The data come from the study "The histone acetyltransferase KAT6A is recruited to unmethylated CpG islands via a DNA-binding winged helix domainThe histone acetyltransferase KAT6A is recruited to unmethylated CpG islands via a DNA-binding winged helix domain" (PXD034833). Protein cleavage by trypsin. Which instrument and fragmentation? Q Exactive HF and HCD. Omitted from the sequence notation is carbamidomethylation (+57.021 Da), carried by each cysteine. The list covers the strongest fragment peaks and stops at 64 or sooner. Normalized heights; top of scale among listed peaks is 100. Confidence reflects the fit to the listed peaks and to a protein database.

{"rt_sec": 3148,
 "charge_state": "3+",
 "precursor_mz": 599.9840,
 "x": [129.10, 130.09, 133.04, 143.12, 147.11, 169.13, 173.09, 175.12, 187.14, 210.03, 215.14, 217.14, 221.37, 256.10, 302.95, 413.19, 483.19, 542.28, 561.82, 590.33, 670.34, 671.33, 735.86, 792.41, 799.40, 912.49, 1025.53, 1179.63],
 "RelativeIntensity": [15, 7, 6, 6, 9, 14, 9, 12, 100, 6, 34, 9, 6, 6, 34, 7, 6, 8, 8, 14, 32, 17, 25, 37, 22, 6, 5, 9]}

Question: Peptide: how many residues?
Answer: A total of 15 residues.

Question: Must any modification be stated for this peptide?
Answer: Negative.

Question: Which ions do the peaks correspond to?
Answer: 175.12 [y1 +R], 542.28 [y4 +ETH], 799.40 [y6 +KE], 912.49 [y7 +I], 561.82 [y9++ +PL], 1179.63 [y10 +G], 590.33 [y10++], 670.34 [y11++ +C], 735.86 [y12++ +M], 792.41 [y13++ +L], 215.14 [b2 +TI], 187.14 [a2], 133.04 [imm. C(cam)]

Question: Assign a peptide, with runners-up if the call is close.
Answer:
1. TILMCGPLIKEETHR (0.99)

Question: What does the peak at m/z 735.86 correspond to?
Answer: The peak at m/z 735.86 comes from y12++, that is, the last 12 residues (MCGPLIKEETHR), charge 2+.

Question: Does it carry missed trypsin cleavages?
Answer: n = 1; after K10.

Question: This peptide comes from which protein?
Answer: Proline-, glutamic acid- and leucine-rich protein 1 (PELP1, Q8IZL8), residues 532 to 546.

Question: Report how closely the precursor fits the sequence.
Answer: theoretical_mz=599.9832; error=+1.4 ppm.